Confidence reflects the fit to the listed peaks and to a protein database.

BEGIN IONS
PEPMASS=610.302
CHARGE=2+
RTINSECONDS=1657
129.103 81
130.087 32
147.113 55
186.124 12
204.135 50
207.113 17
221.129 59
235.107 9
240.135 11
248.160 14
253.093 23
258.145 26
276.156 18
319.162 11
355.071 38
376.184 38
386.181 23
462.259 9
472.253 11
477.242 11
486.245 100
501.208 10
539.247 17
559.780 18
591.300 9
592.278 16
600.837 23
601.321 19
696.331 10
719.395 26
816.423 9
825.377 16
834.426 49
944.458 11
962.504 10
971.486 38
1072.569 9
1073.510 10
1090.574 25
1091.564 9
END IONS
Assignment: TFHDKESVEK [firm, 99%]
PTMs: none; Chemical formula: C53H82N14O19; Share of listed intensity explained: 63%; Measured neutral mass: 1218.589 Da; Specificity: one end was not made by the enzyme
Labelled peaks:
| m/z | ion |
|---|---|
| 129.103 | y1-H2O |
| 130.087 | y1-NH3 |
| 147.113 | y1 |
| 221.129 | a2 |
| 253.093 | int(HD) |
| 258.145 | y2-H2O |
| 276.156 | y2 |
| 386.181 | b3 |
| 462.259 | y4 |
| 477.242 | y8-H2O(2+) |
| 486.245 | y8(2+) |
| 501.208 | b4 |
| 559.780 | y9(2+) |
| 591.300 | y5 |
| 719.395 | y6 |
| 816.423 | y7-H2O |
| 834.426 | y7 |
| 944.458 | b8 |
| 971.486 | y8 |
| 1073.510 | b9 |

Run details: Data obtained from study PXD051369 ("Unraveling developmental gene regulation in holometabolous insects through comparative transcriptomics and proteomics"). Sample organism: Bombyx mori. The sample: material: whole animal; time: pupa, day 3 post-pupation; stage: pupa. The protease here was trypsin. MS2 spectra: HCD, acquired on Orbitrap Exploris 480.